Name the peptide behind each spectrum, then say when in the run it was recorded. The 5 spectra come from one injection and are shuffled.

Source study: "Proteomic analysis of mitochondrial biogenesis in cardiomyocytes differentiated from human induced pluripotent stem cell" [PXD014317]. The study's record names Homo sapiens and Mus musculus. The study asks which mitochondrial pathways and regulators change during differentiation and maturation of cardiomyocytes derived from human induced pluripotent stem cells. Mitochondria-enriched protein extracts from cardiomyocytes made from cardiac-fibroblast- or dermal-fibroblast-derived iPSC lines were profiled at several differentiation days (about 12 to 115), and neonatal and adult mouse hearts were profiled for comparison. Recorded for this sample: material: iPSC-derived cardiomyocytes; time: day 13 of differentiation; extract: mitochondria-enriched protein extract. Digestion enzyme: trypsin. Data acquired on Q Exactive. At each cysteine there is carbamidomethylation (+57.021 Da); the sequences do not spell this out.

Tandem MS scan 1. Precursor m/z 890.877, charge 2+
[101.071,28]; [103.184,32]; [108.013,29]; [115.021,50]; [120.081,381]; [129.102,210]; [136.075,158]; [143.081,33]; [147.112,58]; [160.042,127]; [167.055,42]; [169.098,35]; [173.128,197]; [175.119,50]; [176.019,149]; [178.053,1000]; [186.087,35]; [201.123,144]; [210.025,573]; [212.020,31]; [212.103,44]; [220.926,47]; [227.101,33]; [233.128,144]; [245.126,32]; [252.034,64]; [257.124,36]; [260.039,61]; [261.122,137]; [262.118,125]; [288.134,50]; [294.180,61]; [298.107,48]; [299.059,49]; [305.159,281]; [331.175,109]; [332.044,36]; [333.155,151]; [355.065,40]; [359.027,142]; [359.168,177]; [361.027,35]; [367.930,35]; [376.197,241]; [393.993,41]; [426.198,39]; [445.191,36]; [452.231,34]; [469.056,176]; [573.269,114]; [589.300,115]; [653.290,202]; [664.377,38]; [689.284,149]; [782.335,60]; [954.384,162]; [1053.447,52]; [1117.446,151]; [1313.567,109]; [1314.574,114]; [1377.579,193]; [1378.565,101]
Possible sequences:
* AGGFAPYYGDEPM(ox)DFK (prob. 99%)
Peak identities:
- 147.112: y1
- 294.180: y2
- 653.290: y5
- 782.335: y6
- 954.384: y8
- 1117.446: y9
- 689.284: y11 2+
- 186.087: b3
- 333.155: b4
- 129.102: y1-H2O
- 1053.447: y9-CH4SO
- 1313.567: y11-CH4SO
- 101.071: a2
- 305.159: a4
- 262.118: internal GGF
- 120.081: F immonium
- 136.075: Y immonium
- 1314.574: y11-CH4SO 13C
Retention time: 140.7 min

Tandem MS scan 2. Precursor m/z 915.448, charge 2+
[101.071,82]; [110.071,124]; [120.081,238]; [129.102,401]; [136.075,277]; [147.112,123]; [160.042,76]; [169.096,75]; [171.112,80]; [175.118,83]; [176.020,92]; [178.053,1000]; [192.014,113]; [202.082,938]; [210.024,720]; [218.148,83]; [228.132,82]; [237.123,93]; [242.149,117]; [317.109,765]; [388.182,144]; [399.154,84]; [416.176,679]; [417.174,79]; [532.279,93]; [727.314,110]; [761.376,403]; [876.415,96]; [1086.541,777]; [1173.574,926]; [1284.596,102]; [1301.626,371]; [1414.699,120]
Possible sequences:
* NSDVLQSPLDSAARDEL (prob. 99%)
Peak identities:
- 532.279: y4
- 761.376: y7
- 876.415: y8
- 1086.541: y10
- 1173.574: y11
- 1301.626: y12
- 1414.699: y13
- 202.082: b2
- 317.109: b3
- 416.176: b4
- 1284.596: y12-NH3
- 399.154: b4-NH3
- 388.182: a4
- 242.149: internal LQ
- 101.071: Q immonium
Retention time: 160.9 min

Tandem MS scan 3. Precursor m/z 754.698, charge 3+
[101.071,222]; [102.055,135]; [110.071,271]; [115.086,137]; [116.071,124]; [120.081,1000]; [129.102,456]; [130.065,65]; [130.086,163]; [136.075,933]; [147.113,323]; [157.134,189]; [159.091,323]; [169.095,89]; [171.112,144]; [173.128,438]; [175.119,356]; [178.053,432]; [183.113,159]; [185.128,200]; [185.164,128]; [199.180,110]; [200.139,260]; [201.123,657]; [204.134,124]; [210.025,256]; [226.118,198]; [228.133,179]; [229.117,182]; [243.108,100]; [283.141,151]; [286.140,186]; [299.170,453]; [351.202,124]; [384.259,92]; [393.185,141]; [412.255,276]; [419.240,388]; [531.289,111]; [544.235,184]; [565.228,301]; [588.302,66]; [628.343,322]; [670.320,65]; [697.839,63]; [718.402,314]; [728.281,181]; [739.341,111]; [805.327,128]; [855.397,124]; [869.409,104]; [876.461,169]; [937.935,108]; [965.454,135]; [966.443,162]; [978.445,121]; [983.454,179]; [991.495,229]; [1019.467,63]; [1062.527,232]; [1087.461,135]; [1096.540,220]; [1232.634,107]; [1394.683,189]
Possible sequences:
* ISYHGSCPQGLADSAWIPFR (prob. 99%)
Peak identities:
- 175.119: y1
- 419.240: y3
- 718.402: y5
- 991.495: y8
- 1062.527: y9
- 1232.634: y11
- 201.123: b2
- 805.327: b7
- 1087.461: b10
- 544.235: b10 2+
- 183.113: b2-H2O
- 173.128: a2
- 157.134: internal LA-CO
- 171.112: internal GL
- 185.128: internal LA
- 226.118: internal PQ
- 283.141: internal PQG
- 299.170: internal QGL
- 101.071: Q immonium
- 110.071: H immonium
- 120.081: F immonium
- 136.075: Y immonium
- 159.091: W immonium
Retention time: 170.3 min

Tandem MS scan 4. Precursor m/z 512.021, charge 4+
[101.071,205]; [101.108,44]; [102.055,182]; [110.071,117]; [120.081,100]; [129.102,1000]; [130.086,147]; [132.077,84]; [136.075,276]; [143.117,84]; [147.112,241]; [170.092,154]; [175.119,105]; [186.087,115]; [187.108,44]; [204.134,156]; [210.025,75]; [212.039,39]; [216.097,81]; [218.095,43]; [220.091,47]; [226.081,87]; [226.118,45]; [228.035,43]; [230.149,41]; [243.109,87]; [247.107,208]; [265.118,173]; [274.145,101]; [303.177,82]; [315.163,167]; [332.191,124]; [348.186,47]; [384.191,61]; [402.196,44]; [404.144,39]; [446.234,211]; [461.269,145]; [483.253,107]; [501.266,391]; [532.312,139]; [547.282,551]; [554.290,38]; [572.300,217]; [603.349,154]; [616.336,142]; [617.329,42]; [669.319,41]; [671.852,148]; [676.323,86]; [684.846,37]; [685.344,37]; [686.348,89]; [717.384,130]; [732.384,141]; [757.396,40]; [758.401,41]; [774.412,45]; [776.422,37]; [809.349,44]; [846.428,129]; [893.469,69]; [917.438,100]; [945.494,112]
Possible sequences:
* KADSVANQGTKVEGITNQGK (prob. 99%)
Peak identities:
- 147.112: y1
- 204.134: y2
- 332.191: y3
- 446.234: y4
- 547.282: y5
- 274.145: y5 2+
- 717.384: y7
- 846.428: y8
- 945.494: y9
- 616.336: y12 2+
- 315.163: b3
- 402.196: b4
- 501.266: b5
- 572.300: b6
- 686.348: b7
- 129.102: y1-H2O
- 130.086: y1-NH3
- 187.108: y2-NH3
- 671.852: y13-NH3 2+
- 384.191: b4-H2O
- 483.253: b5-H2O
- 554.290: b6-H2O
- 669.319: b7-NH3
- 684.846: b14-NH3 2+
- 101.108: a1
- 186.087: internal AN
- 216.097: internal TN
- 230.149: internal TK
- 243.109: internal NQ
- 101.071: Q immonium
- 102.055: E immonium
- 685.344: b14-NH3 2+ 13C
Retention time: 49.3 min

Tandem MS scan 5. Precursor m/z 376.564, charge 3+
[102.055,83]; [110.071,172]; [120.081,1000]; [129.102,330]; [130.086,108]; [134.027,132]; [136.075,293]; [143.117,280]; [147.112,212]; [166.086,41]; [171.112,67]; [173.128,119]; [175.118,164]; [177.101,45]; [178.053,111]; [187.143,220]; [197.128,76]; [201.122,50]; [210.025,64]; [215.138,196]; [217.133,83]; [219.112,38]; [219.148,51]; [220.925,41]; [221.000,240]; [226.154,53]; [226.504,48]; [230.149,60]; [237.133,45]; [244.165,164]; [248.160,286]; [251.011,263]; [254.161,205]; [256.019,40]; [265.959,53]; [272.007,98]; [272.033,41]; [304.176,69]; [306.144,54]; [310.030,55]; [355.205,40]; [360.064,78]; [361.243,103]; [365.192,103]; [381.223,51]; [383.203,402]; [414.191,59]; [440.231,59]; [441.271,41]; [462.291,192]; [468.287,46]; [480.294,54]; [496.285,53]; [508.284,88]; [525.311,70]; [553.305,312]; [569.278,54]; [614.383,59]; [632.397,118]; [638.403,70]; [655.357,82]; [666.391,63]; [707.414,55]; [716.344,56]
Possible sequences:
* RPELGITLTK (prob. 90%)
* RPELGLTLTK (prob. 10%)
The I/L forms fit the peaks equally well.
Peak identities (first sequence):
- 147.112: y1
- 248.160: y2
- 361.243: y3
- 462.291: y4
- 632.397: y6
- 254.161: b2
- 383.203: b3
- 496.285: b4
- 553.305: b5
- 666.391: b6
- 129.102: y1-H2O
- 130.086: y1-NH3
- 230.149: y2-H2O
- 614.383: y6-H2O
- 237.133: b2-NH3
- 365.192: b3-H2O
- 355.205: a3
- 525.311: a5
- 102.055: E immonium
Probable second peptide in the scan: FGTINIVHPK, charge 3, m/z 375.89; its peaks: y2 244.165, b3 306.144, y3 381.223, y4 480.294, y6 707.414
Retention time: 89.9 min